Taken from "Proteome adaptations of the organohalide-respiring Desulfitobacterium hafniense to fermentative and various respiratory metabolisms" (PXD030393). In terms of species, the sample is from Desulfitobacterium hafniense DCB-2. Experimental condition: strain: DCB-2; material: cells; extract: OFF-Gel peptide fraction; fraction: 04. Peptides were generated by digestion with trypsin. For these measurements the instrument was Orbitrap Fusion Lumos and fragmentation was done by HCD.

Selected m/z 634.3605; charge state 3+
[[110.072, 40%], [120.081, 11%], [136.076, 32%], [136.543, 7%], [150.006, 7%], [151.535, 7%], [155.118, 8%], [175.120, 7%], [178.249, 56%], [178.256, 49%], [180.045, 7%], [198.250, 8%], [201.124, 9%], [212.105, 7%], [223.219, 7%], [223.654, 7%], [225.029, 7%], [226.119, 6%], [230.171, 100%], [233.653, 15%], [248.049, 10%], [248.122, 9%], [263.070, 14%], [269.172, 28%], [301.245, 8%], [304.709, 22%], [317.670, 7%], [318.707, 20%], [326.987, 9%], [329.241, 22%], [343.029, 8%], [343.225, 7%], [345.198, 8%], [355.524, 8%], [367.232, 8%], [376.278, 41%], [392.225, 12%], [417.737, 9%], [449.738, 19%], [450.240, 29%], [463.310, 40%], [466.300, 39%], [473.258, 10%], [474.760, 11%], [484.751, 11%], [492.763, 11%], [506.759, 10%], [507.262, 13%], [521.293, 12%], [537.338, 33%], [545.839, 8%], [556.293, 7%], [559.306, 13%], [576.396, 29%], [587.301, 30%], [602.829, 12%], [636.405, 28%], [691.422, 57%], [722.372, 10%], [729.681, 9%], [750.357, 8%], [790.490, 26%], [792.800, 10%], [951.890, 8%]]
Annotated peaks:
376.278  y1
463.310  y2
576.396  y3
691.422  y4
790.490  y5
329.241  b1
466.300  b2
233.653  b2²⁺
537.338  b3
269.172  b3²⁺
636.405  b4
318.707  b4²⁺
392.225  b5²⁺
449.738  b6²⁺
506.759  b7²⁺
556.293  b8²⁺
301.245  a1
201.124  int. LS
263.070  int. M(ox)D
110.072  imm H
230.171  cleaved tag
Proposed peptide: (tmt)-VHAVM(ox)DNVVDLSK(tmt)
Assignment confidence: secure
Formula: C77[13C]8H143N19[15N]2O25S | Share of listed intensity explained: 53% | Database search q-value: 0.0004 | From protein: Methyl-accepting chemotaxis sensory transducer (Dhaf_4888, B8G0E6) | Protein positions: 395-407 | Observed mass: 1900.060 Da | Stretches of unproven order: none